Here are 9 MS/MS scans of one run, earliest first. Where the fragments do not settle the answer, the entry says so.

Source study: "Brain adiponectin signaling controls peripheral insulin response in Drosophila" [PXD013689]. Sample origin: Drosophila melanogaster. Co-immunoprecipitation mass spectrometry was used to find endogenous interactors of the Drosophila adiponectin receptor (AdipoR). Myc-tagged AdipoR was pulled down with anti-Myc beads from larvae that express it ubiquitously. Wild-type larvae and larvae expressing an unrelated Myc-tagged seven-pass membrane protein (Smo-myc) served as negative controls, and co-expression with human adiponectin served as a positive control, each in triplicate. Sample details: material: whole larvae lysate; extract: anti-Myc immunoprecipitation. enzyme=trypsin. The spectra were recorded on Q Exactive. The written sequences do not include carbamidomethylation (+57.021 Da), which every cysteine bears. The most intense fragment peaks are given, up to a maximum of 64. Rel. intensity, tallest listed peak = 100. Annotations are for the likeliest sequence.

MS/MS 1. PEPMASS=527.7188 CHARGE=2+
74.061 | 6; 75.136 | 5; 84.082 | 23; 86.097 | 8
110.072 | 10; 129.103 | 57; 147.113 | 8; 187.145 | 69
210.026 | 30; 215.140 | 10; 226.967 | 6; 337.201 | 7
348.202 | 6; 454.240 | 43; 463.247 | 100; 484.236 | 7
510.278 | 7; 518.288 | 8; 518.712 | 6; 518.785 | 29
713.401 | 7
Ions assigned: no assignments
Proposed sequence: unidentified
Neutral mass: 1053.423 Da

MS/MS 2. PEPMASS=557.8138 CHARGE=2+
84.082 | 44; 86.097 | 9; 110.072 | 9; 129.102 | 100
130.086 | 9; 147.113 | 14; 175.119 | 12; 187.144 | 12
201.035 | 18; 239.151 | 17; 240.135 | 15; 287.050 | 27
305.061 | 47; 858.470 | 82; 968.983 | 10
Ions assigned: no assignments
Proposed sequence: none found
Neutral mass: 1113.613 Da

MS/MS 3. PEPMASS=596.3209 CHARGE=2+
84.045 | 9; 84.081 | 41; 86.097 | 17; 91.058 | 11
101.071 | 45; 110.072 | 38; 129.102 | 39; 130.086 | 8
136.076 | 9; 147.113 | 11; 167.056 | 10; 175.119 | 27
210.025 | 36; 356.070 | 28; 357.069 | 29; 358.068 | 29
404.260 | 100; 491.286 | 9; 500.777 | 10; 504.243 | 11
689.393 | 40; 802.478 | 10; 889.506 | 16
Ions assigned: no assignments
Proposed sequence: no confident match
Neutral mass: 1190.627 Da

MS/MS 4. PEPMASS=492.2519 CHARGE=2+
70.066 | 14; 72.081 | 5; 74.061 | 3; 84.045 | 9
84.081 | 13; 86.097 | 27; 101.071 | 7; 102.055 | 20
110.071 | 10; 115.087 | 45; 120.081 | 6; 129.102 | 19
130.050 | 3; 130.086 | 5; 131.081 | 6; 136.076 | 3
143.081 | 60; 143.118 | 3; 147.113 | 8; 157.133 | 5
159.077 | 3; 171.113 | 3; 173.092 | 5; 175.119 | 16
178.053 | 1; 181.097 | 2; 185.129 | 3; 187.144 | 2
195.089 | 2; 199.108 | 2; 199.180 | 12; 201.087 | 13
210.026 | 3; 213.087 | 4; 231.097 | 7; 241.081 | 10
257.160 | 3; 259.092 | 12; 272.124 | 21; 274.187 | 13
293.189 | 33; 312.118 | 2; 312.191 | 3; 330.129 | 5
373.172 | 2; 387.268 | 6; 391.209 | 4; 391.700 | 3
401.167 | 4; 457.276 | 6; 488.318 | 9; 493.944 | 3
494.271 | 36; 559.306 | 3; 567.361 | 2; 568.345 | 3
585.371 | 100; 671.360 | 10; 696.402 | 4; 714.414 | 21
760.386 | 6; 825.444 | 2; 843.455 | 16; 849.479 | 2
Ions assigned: no assignments
Proposed sequence: none found
Neutral mass: 982.489 Da

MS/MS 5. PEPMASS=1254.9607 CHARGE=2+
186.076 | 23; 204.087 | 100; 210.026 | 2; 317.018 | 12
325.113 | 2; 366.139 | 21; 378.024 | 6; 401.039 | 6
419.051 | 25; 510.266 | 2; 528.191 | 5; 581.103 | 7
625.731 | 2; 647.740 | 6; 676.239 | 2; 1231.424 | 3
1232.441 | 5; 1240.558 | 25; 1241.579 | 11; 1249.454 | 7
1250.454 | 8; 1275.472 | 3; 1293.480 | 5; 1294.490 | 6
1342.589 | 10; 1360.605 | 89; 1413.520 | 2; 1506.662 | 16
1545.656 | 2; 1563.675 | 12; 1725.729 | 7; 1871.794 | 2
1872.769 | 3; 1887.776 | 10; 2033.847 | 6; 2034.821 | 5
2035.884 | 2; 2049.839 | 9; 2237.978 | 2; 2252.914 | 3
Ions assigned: no assignments
Proposed sequence: no peptide assigned
Neutral mass: 2507.907 Da

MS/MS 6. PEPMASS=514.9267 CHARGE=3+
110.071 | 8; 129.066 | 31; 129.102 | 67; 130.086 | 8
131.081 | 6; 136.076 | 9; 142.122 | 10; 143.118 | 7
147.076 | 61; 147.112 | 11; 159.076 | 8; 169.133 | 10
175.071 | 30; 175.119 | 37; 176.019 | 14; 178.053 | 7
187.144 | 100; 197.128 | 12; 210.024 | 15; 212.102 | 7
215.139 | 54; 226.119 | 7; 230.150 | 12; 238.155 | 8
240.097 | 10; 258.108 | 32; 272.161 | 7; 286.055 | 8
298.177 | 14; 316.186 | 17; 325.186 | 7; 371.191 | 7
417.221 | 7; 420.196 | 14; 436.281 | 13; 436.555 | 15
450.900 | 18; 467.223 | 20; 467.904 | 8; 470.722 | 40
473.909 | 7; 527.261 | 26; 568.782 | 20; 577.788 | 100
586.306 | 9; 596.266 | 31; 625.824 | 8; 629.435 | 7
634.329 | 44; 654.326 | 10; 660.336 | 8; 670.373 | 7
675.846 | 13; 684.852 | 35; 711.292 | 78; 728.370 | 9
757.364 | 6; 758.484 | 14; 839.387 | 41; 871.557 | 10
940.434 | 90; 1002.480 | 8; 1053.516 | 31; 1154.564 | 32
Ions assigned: no assignments
Proposed sequence: no reliable match
Neutral mass: 1541.758 Da

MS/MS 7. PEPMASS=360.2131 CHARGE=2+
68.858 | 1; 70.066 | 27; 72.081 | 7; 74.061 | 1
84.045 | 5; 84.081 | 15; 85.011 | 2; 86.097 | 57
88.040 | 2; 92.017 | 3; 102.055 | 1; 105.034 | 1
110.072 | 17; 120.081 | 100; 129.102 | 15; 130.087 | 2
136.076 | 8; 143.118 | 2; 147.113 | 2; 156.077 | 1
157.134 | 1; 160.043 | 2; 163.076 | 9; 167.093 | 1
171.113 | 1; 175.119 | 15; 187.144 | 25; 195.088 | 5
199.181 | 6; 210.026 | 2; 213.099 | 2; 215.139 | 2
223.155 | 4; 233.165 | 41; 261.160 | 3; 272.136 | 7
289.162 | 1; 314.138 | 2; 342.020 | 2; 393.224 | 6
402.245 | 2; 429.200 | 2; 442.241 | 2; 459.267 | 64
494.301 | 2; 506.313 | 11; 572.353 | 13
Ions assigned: no assignments
Proposed sequence: unknown
Neutral mass: 718.412 Da

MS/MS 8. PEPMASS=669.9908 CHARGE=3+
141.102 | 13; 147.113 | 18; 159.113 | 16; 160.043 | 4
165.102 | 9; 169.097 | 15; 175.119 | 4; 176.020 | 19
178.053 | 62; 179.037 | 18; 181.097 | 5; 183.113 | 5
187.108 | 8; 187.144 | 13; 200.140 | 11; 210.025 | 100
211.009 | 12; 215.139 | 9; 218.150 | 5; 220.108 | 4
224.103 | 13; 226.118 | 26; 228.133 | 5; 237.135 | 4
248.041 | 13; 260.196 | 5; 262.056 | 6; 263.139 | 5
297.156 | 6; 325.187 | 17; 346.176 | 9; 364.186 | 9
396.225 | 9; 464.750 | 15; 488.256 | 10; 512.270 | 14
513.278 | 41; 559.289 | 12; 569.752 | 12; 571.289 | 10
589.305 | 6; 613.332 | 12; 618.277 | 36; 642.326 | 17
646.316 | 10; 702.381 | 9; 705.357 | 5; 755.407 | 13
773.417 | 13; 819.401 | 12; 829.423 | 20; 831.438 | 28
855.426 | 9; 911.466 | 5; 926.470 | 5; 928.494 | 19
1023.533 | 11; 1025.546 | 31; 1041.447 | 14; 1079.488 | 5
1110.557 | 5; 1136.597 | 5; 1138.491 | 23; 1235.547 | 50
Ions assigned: no assignments
Proposed sequence: unassigned
Neutral mass: 2006.951 Da

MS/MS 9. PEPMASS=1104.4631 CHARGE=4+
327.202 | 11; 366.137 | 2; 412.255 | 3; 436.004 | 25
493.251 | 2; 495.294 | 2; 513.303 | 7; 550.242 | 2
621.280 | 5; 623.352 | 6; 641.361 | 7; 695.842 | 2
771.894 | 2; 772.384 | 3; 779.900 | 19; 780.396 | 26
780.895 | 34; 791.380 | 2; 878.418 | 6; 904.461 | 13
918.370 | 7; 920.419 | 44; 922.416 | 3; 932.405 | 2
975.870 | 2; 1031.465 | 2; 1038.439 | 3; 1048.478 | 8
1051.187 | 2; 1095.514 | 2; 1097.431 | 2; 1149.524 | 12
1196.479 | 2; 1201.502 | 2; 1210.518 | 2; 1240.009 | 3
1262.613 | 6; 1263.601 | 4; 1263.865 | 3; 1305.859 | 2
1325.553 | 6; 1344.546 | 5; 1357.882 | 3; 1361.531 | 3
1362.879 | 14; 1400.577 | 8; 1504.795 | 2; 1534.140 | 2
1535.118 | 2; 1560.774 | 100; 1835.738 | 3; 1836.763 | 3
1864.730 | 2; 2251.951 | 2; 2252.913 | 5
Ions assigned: no assignments
Proposed sequence: no reliable match
Neutral mass: 4413.823 Da